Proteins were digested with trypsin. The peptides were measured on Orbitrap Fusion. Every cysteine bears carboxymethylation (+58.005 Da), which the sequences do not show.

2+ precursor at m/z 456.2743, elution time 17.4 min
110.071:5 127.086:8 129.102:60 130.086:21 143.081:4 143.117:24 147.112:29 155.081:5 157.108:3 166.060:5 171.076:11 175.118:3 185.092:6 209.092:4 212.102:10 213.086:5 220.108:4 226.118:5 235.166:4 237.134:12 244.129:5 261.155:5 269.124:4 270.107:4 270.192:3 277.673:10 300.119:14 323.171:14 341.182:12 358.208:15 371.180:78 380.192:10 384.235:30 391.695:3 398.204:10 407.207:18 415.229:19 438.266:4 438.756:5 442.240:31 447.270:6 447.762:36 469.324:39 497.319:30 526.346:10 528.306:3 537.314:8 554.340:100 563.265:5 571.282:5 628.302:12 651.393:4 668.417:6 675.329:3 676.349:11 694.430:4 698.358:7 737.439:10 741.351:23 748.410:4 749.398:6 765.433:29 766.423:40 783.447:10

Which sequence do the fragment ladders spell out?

The precursor's neutral mass is 910.534 Da, given m/z 456.2743 and charge 2+.

Reading the y ions from the C-terminus, with water plus a proton (19.018) as the start:
y1 147.112: +128.094 = K
y2 261.155: +114.043 = N
y3 358.208: +97.053 = P
y4 415.229: +57.021 = G
Step from the last y ion to MH+: 496.31 = a stretch of undetermined residues

Start at 1.007 (a proton) and follow the b series from the N-terminus:
b2 270.192: +269.185 = a gap consistent with L/I + R
b3 384.235: +114.043 = N
b4 497.319: +113.084 = L/I
b5 554.340: +57.021 = G
b6 651.393: +97.053 = P
b7 765.433: +114.040 = N
Delta mass, final b ion to full peptide (MH+ minus water): 128.10 = K

So far the sequence reads [gap 269.185]NLGPNK, with masses in place of the unread parts. Read L as L or I.

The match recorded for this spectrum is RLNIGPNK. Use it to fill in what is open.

Gap 269.185 -> RL (269.185)
The whole peptide comes to 910.535 Da, against 910.534 measured.

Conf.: confident, 99%
Peak assignments:
554.340: b5
129.102: y1-H2O
469.324: a4
447.762: precursor-NH3²⁺
497.319: b4
384.235: b3
147.112: y1
765.433: b7
130.086: y1-NH3
415.229: y4
358.208: y3
341.182: y3-NH3
277.673: b5²⁺
398.204: y4-NH3
212.102: int. PN
526.346: a5
737.439: a7
127.086: int. GP-CO
537.314: b5-NH3
447.270: precursor-H2O²⁺
261.155: y2
155.081: int. GP
244.129: y2-NH3
651.393: b6
269.124: int. GPN
748.410: b7-NH3
270.192: b2